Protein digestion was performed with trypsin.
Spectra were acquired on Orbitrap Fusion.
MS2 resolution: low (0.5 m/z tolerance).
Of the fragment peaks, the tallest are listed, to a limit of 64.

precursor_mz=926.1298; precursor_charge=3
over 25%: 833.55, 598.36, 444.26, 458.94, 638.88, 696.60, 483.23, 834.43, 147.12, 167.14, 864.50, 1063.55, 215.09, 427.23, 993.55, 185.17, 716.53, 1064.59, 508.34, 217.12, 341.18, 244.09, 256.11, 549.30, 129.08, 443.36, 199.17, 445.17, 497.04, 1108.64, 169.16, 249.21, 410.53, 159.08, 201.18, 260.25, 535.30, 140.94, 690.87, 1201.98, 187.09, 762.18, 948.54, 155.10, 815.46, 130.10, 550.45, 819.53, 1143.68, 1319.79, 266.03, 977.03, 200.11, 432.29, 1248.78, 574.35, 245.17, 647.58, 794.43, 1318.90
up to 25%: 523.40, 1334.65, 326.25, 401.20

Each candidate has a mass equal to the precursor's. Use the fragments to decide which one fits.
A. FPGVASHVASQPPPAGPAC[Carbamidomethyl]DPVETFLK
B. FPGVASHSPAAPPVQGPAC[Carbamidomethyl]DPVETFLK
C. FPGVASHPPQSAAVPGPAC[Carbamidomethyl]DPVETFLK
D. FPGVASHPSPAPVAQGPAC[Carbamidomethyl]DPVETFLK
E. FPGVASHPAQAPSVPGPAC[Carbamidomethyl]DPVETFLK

Option E.

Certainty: near certain
Explained peaks: 833.55 [y7], 638.88 [y11^2+], 834.43 [y7 iso1], 147.12 [y1], 864.50 [b9], 1063.55 [b11], 1064.59 [b11 iso1], 508.34 [y4], 217.12 [a2], 129.08 [y1-H2O], 497.04 [b10^2+], 1108.64 [y9], 201.18 [b4^2+], 260.25 [y2], 948.54 [y8], 815.46 [y7-H2O], 1143.68 [b12-NH3], 401.20 [b4]